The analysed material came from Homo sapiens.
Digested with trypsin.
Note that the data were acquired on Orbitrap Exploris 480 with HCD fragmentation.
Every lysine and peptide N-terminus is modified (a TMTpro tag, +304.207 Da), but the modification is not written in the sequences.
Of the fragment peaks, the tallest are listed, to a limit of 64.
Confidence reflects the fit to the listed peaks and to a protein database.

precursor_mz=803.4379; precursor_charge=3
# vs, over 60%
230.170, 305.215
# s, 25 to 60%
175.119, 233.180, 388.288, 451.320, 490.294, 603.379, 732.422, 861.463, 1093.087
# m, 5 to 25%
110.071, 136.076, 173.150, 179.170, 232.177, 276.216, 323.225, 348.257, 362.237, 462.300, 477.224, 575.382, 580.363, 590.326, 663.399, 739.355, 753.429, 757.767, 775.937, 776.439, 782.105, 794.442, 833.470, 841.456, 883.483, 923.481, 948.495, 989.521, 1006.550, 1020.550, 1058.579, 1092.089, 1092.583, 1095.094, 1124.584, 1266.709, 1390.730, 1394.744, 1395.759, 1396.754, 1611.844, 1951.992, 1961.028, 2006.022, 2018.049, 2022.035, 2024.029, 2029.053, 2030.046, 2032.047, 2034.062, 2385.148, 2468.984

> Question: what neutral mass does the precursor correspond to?
With 1.00728 as the proton mass, (m/z − 1.00728) × 3 = 2407.292 Da.

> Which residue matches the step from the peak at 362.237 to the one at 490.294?
They sit 128.057 apart, and that matches glutamine (Q) (residue mass 128.059).

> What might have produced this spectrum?
GQIEEQKEMM[Oxidation]EK
Estimated probability: 0.85
Other contenders: GQIEEQKEM[Oxidation]MEK, 0.10
These differ only in where the modification sits.

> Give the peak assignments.
451.32 → y1
580.36 → y2
362.24 → b1
490.29 → b2
603.38 → b3
732.42 → b4
861.46 → b5
989.52 → b6
775.94 → b8++
841.46 → b9++
663.40 → y3-CH4SO
794.44 → y4-CH4SO
923.48 → y5-CH4SO
2029.05 → y11-H2O
2030.05 → y11-NH3
462.30 → a2
575.38 → a3
833.47 → a5
782.11 → parent-CH4SO+++
305.22 → intact tag
776.44 → b8++ isotope